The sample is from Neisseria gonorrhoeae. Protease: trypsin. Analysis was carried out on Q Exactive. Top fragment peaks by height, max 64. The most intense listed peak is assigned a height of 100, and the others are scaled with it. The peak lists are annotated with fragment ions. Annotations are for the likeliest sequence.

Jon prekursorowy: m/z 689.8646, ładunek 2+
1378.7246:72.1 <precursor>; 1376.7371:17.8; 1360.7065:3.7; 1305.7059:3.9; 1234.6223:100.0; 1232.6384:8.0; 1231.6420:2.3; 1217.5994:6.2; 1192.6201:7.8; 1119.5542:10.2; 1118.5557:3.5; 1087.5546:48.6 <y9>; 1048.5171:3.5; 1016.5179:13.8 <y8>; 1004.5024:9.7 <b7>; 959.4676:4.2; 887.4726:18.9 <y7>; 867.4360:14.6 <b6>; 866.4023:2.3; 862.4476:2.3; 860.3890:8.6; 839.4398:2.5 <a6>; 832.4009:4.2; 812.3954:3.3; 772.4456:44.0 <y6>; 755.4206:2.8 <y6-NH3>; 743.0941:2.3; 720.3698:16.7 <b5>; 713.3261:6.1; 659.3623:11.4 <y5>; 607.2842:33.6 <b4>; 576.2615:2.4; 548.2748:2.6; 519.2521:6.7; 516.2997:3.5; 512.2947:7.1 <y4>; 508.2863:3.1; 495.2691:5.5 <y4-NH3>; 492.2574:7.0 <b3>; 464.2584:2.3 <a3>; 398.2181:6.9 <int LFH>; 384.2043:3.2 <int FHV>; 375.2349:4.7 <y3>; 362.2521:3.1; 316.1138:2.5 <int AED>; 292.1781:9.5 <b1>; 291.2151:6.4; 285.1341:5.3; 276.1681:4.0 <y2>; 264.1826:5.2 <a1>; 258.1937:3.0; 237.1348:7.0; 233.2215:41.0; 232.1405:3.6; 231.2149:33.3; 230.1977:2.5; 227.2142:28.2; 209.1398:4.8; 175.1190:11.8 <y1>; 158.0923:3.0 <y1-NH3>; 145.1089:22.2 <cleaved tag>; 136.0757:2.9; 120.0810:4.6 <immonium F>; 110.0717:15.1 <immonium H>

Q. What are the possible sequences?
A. [+144.1021]-FAEDLFHVTR
How sure: secure, 99%